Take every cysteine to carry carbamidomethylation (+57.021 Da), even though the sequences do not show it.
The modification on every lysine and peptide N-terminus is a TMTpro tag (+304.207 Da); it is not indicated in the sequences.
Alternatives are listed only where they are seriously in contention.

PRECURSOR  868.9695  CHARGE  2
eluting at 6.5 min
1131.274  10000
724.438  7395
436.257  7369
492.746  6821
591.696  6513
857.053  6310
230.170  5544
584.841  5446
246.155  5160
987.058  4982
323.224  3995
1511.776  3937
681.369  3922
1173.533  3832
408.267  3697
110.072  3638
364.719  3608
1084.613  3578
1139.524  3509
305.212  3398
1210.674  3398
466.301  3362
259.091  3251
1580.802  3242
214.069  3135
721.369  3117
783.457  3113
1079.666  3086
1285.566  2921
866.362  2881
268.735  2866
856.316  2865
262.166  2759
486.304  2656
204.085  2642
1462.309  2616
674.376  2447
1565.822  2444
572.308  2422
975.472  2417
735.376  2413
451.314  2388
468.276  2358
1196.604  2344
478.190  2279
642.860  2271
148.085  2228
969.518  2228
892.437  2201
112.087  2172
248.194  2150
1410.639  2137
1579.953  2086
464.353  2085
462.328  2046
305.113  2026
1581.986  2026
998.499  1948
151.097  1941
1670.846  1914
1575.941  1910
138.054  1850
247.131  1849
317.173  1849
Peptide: MFTNNTCLK
Posterior probability: 90%
Alternative assignments: none
Formula: C63[13C]14H127N15[15N]4O21S2
Explained intensity: 12%
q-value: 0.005
Taxon: Homo sapiens
Ion assignments: y(3) 724.438 | b(1) 436.257 | b(7) 1173.533 | a(1) 408.267 | y(1) 451.314

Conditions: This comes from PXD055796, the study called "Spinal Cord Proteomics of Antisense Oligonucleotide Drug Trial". The sample material stems from Homo sapiens. Sample details: run type: fraction series; material: spinal cord tissue; extract: high-pH reversed-phase peptide fraction; fraction: 24. The proteins had been digested by trypsin. Instrument: Orbitrap Astral; fragmentation: HCD.